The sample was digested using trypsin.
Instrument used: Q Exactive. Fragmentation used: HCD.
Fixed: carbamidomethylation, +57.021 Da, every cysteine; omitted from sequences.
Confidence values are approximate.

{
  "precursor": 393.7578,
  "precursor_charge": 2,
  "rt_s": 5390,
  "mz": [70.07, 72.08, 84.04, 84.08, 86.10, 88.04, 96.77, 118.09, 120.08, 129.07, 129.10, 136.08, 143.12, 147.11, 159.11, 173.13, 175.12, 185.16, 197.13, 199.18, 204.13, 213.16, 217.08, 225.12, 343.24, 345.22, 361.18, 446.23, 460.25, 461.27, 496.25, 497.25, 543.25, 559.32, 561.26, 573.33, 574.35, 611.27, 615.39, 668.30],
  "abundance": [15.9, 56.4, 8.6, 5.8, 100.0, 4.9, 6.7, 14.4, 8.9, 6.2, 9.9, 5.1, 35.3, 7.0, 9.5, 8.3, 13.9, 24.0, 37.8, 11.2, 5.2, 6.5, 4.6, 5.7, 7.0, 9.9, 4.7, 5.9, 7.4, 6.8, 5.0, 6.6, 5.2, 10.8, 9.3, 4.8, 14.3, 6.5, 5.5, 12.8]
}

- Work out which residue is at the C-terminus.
  Lysine (K).

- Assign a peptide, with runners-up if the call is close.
  LVITGVGK (fairly high, 90%)

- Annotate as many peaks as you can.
  86.10: L/I immonium, 72.08: V immonium, 185.16: a2, 574.35: y6, 129.10: y1-H2O, 147.11: y1, 461.27: y5, 213.16: b2, 84.08: K-NH3 immonium, 204.13: y2